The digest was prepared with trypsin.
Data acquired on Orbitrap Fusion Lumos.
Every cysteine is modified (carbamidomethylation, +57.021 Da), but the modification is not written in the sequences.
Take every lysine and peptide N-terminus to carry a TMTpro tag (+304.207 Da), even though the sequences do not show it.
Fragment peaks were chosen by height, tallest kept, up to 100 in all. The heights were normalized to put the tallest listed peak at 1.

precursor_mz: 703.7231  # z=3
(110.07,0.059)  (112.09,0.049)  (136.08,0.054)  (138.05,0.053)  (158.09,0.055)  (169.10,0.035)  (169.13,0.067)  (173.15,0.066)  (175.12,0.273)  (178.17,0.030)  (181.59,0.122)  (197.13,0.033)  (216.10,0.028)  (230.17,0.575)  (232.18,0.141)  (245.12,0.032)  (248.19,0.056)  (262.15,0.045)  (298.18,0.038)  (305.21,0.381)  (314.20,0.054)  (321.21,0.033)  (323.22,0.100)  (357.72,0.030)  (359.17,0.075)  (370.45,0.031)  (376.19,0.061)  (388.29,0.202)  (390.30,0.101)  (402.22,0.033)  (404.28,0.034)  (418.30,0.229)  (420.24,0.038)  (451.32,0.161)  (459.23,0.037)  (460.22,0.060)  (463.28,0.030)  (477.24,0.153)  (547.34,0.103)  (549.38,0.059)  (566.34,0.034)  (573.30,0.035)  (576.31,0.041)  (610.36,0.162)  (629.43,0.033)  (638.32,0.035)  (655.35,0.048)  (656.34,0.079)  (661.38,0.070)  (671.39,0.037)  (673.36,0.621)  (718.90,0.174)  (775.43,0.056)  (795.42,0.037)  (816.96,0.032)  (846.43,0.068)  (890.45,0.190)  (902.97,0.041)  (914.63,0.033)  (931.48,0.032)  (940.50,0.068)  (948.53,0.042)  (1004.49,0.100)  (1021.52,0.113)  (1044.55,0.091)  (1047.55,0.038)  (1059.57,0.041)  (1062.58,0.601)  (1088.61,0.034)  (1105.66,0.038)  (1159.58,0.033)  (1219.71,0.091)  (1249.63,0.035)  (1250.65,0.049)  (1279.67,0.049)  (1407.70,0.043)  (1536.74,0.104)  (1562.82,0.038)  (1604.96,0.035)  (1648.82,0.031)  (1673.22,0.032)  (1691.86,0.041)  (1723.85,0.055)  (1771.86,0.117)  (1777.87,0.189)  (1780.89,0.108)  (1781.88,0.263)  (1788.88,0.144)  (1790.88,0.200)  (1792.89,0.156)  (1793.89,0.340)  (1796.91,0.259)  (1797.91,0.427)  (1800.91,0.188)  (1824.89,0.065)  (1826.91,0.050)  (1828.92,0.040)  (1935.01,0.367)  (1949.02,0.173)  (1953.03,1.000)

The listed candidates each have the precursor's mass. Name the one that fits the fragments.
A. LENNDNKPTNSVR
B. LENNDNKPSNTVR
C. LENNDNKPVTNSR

C
Count the b and y ions that match: 17 for A, 17 for B and 20 for C.

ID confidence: confident, 99%
Explained peaks: Imm-R-NH3 = 112.09, y1-NH3 = 158.09, y1 = 175.12, y2-NH3 = 245.12, y2 = 262.15, internal PVT = 298.18, tag ion = 305.21, y3-NH3 = 359.17, y3 = 376.19, a1 = 390.30, b1 = 418.30, y4-H2O = 459.23, y4-NH3 = 460.22, y4 = 477.24, b2 = 547.34, y5 = 576.31, y8²⁺ = 610.36, internal KPV = 629.43, y6-H2O = 655.35, y6-NH3 = 656.34, b3 = 661.38, y6 = 673.36, b7²⁺ = 718.90, b4 = 775.43, b9²⁺ = 816.96, y12²⁺ = 846.43, b5 = 890.45, b6 = 1004.49, y7 = 1105.66, y8 = 1219.71, y11 = 1562.82, y12 = 1691.86